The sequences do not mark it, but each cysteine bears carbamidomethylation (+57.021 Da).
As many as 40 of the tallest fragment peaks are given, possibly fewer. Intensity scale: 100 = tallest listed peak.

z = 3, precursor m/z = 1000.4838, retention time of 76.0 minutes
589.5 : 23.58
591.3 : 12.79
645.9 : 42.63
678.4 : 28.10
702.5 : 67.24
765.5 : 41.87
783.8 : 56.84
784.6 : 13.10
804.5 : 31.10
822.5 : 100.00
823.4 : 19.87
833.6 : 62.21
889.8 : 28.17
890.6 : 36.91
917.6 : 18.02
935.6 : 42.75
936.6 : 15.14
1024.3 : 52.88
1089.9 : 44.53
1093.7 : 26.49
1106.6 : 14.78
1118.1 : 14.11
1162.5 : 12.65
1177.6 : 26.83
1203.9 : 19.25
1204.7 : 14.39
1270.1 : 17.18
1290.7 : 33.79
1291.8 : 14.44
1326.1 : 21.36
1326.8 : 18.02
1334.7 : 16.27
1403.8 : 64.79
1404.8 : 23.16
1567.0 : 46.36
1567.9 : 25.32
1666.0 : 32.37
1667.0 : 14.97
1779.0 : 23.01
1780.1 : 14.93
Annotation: 591.3 is y5; 678.4 is y6 +S; 765.5 is y7 +S; 822.5 is y8 +G; 935.6 is y9 +L; 1093.7 is y11 +SA; 1334.7 is y13 +IQ; 1106.6 is b9; 1177.6 is b10 +A; 589.5 is b10++; 1290.7 is b11 +L; 645.9 is b11++; 1403.8 is b12 +L; 702.5 is b12++; 1567.0 is b13 +Y; 783.8 is b13++; 1666.0 is b14 +V; 833.6 is b14++; 1779.0 is b15 +I; 1089.9 is b19++; 1118.1 is b20++ +G; 1270.1 is b23++ +SSE; 1326.1 is b24++ +I; 917.6 is y9-H2O; 1024.3 is b18-H2O++; 823.4 is y8 isotope; 936.6 is y9 isotope; 1291.8 is b11 isotope; 1404.8 is b12 isotope; 1567.9 is b13 isotope; 1667.0 is b14 isotope; 1780.1 is b15 isotope
Best match: [Formyl]-MRECDGLTDALLYVIQSALGSSEIDSK
Conf.: 0.50
Also possible: MRECDGLT[Formyl]DALLYVIQSALGSSEIDSK (prob. 0.15)
The fragments leave the site open.

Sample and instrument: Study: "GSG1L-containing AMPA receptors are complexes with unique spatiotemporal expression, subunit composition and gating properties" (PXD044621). Organism: Rattus norvegicus. Sample details: material: brain membranes; extract: affinity purified protein complexes, in-gel tryptic digest. The proteins were cleaved with trypsin. Instrument used: LTQ Orbitrap Elite. Low-resolution MS/MS; allow 0.5 m/z on fragment masses.